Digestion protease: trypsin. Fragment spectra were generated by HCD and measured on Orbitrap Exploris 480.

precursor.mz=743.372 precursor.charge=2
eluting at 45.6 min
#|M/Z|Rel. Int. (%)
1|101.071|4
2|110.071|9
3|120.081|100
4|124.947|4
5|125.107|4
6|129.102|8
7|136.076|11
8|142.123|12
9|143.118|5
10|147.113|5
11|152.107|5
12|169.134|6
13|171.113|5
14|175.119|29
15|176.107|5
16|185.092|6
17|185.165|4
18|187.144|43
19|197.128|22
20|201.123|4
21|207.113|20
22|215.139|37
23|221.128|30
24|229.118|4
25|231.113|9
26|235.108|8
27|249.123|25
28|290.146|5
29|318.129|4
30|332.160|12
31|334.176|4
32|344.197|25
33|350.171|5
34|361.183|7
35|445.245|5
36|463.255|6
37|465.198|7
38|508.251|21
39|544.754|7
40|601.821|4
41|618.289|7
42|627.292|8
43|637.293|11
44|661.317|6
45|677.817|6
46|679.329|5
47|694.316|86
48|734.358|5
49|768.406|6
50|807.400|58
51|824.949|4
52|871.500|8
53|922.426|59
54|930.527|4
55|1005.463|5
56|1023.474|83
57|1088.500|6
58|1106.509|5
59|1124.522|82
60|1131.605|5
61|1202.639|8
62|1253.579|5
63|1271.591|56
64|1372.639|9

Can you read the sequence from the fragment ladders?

The precursor ion (m/z 743.372, charge 2+) has a neutral mass of 1484.729 Da.

The y ladder begins at 19.018 (water plus a proton) and is read from the C-terminus:
y1 175.119: +156.101 = R
y2 290.146: +115.027 = D
y3 361.183: +71.037 = A
y4 508.251: +147.068 = F
y5 637.293: +129.042 = E
y6 694.316: +57.023 = G
y7 807.400: +113.084 = L/I
y8 922.426: +115.026 = D
y9 1023.474: +101.048 = T
y10 1124.522: +101.048 = T
y11 1271.591: +147.069 = F
y12 1372.639: +101.048 = T
Between the last y ion and the whole peptide (MH+): 113.10 = L/I

Take a proton (1.007) as the start and read the b series from the N-terminus:
b2 215.139: +214.132 = possibly L/I + T
b4 463.255: +248.116 = possibly F + T
b6 679.329: +216.074 = possibly D + T, or E + S

The peptide that matches is LTFTTDLGEFADR, with a calculated mass of 1484.715 Da. These steps cannot tell L from I.

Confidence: 90%
Peak identities: 120.081 (imm. F), 143.118 (int(LG-CO)), 171.113 (int(LG)), 175.119 (y1), 187.144 (a2), 197.128 (b2-H2O), 201.123 (int(DL-CO)), 215.139 (b2), 221.128 (int(TF-CO)), 229.118 (int(DL)), 231.113 (int(TF-H2O)), 249.123 (int(TF)), 290.146 (y2), 318.129 (int(TTD)), 332.160 (int(TFT-H2O)), 344.197 (b3-H2O), 350.171 (int(TFT)), 361.183 (y3), 445.245 (b4-H2O), 463.255 (b4), 465.198 (int(FTTD)), 508.251 (y4), 627.292 (y11-H2O^2), 637.293 (y5), 661.317 (b6-H2O), 677.817 (y12-H2O^2), 679.329 (b6), 694.316 (y6), 734.358 (precursor-H2O^2), 807.400 (y7), 922.426 (y8), 1005.463 (y9-H2O), 1023.474 (y9), 1106.509 (y10-H2O), 1124.522 (y10), 1253.579 (y11-H2O), 1271.591 (y11), 1372.639 (y12)